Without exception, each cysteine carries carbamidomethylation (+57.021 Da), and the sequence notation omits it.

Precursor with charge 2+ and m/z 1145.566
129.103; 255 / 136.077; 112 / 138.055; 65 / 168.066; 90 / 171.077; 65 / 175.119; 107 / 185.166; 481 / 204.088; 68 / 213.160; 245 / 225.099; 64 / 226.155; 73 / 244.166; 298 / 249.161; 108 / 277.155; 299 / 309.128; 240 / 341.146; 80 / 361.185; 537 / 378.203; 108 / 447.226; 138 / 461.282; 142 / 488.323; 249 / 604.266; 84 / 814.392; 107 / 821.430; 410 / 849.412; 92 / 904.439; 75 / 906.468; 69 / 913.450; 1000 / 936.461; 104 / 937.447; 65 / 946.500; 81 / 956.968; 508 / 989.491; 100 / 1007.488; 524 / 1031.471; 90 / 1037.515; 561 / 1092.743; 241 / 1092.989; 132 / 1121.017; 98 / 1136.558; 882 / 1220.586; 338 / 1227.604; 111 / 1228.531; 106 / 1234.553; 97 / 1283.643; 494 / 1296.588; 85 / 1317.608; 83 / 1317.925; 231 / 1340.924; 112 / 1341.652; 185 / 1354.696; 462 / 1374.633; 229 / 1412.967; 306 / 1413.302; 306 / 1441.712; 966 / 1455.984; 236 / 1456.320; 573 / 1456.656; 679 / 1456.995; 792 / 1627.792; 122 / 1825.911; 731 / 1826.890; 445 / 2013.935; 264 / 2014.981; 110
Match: IYTSPTWSAFVTDSSWSARK (99%)
Modifications: none
Protein's organism: Homo sapiens
Measured neutral mass: 2289.117 Da
Order taken from the database: I1-Y2, P5-T6, T12-D13, S14-W16, S17-K20
Assigned peaks:
129.103; 255 y1-H2O / 136.077; 112 immonium Y / 138.055; 65 n/a / 168.066; 90 n/a / 171.077; 65 n/a / 175.119; 107 n/a / 185.166; 481 n/a / 204.088; 68 n/a / 213.160; 245 n/a / 225.099; 64 n/a / 226.155; 73 n/a / 244.166; 298 n/a / 249.161; 108 a2 / 277.155; 299 b2 / 309.128; 240 n/a / 341.146; 80 n/a / 361.185; 537 n/a / 378.203; 108 b3 / 447.226; 138 b4-H2O / 461.282; 142 y4 / 488.323; 249 n/a / 604.266; 84 n/a / 814.392; 107 y14 2+ / 821.430; 410 y7 / 849.412; 92 b7 / 904.439; 75 y16-H2O 2+ / 906.468; 69 n/a / 913.450; 1000 y16 2+ / 936.461; 104 b8 / 937.447; 65 n/a / 946.500; 81 n/a / 956.968; 508 y17 2+ / 989.491; 100 b9-H2O / 1007.488; 524 b9 / 1031.471; 90 n/a / 1037.515; 561 y9 / 1092.743; 241 n/a / 1092.989; 132 n/a / 1121.017; 98 n/a / 1136.558; 882 y10 / 1220.586; 338 n/a / 1227.604; 111 n/a / 1228.531; 106 n/a / 1234.553; 97 n/a / 1283.643; 494 y11 / 1296.588; 85 n/a / 1317.608; 83 n/a / 1317.925; 231 n/a / 1340.924; 112 n/a / 1341.652; 185 n/a / 1354.696; 462 y12 / 1374.633; 229 n/a / 1412.967; 306 n/a / 1413.302; 306 n/a / 1441.712; 966 y13 / 1455.984; 236 n/a / 1456.320; 573 n/a / 1456.656; 679 n/a / 1456.995; 792 n/a / 1627.792; 122 y14 / 1825.911; 731 y16 / 1826.890; 445 n/a / 2013.935; 264 y18 / 2014.981; 110 n/a

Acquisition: Sample: Homo sapiens. Experimental condition: strain: MDA-MB-231 bone tropic 1833 subclone; material: conditioned medium (secretome); treatment: normoxia (21% oxygen); time: 24 h; medium: serum-free DMEM; method: label-free. The peptides result from digestion with trypsin. Method used for fragmentation: HCD.